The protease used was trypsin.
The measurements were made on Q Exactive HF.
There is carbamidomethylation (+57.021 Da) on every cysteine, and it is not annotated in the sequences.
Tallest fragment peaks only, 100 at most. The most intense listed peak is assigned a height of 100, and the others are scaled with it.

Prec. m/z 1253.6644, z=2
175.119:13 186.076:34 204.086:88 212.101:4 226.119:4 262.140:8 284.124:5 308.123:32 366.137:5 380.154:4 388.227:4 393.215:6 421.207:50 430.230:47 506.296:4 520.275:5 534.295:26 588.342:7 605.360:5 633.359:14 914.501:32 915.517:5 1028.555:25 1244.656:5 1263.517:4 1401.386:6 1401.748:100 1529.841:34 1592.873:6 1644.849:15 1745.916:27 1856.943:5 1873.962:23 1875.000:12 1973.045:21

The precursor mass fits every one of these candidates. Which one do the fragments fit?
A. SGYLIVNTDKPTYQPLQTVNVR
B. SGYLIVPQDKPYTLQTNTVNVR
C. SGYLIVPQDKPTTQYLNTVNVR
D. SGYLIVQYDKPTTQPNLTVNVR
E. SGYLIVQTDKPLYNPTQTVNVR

Answer: E (SGYLIVQTDKPLYNPTQTVNVR).

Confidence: 99%
Explained peaks: y1 (175.119), int NP (212.101), b3 (308.123), y3 (388.227), a4 (393.215), b4 (421.207), int TQTV (430.230), a5 (506.296), b5 (534.295), y5 (588.342), a6 (605.360), b6 (633.359), y8 (914.501), y9 (1028.555), prec-H2O²⁺ (1244.656), y12 (1401.748), y13 (1529.841), y14 (1644.849), y15 (1745.916), y16-NH3 (1856.943), y16 (1873.962), y17 (1973.045)